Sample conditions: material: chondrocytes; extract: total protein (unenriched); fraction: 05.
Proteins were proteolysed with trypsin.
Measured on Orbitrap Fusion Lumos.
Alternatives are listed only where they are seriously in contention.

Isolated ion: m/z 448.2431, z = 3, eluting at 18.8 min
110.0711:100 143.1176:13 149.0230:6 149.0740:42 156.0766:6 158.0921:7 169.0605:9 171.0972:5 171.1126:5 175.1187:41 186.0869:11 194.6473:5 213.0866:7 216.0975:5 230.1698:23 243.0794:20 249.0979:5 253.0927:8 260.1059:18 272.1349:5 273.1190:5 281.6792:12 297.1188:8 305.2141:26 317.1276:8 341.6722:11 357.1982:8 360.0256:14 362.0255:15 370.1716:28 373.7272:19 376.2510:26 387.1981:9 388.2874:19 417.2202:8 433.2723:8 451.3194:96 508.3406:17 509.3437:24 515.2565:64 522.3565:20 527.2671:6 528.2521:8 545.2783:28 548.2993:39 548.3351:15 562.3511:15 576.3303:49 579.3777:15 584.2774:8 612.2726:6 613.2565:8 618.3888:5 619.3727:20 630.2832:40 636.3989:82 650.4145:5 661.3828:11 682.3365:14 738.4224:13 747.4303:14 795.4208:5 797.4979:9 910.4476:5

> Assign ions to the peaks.
y1 +R: 175.12
y3 +QN: 417.22
y4 +Q: 545.28
y5 +H: 682.34
y5(2+): 341.67
y6 +L: 795.42
y7 +D: 910.45
b1 +[TMTpro]-Q: 433.27
b2 +D: 548.30
b3 +L: 661.38
y1-NH3: 158.09
y2-NH3: 272.13
y4-H2O: 527.27
y4-NH3: 528.25
H immonium: 110.07
intact tag: 305.21

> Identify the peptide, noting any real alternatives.
[TMTpro]-QDLHQQNR
Reliability: very strong, 99%

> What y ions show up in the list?
y1, y3, y4, y5, y6 and y7.

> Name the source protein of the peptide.
Epithelial membrane protein 2 (Emp2, O88662), residues 126 to 133 (not unique: other genes encoding it, 1).

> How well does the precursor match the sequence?
The calculated m/z is 448.2431, so the error is +0.1 ppm.

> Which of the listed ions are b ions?
b1, b2 and b3.